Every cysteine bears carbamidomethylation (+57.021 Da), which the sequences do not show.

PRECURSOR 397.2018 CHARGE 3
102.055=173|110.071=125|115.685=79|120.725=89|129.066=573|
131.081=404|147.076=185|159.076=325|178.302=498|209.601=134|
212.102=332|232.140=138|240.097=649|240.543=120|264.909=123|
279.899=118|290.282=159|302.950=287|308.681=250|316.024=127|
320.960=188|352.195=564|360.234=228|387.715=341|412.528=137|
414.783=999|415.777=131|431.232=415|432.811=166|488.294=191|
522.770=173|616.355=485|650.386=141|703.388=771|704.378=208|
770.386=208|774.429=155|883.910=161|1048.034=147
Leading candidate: EQASASGAQKGR (confident, 99%)
Elemental formula: C46H80N18O19
Monoisotopic mass: 1188.5847 Da
Matched intensity: 53%
Bond coverage: 7 of 11
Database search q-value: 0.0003
Residues whose order the peaks leave open: E1-A3, G7-A8, G11-R12
Identified fragments: 232.140 y2; 360.234 y3; 488.294 y4; 616.355 y6; 308.681 y6^2; 703.388 y7; 352.195 y7^2; 774.429 y8; 387.715 y8^2; 431.232 y9^2; 240.097 b2-18; 102.055 a1; 129.066 internal-GA; 131.081 internal-AS-28; 159.076 internal-AS

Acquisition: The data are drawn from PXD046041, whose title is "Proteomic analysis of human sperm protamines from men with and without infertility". Source species: Homo sapiens. Experimental condition: material: sperm; extract: acid-extracted protamines, gel bands of protamine 1 and 2. The sample was digested using trypsin. The spectra were recorded on Orbitrap Fusion Lumos.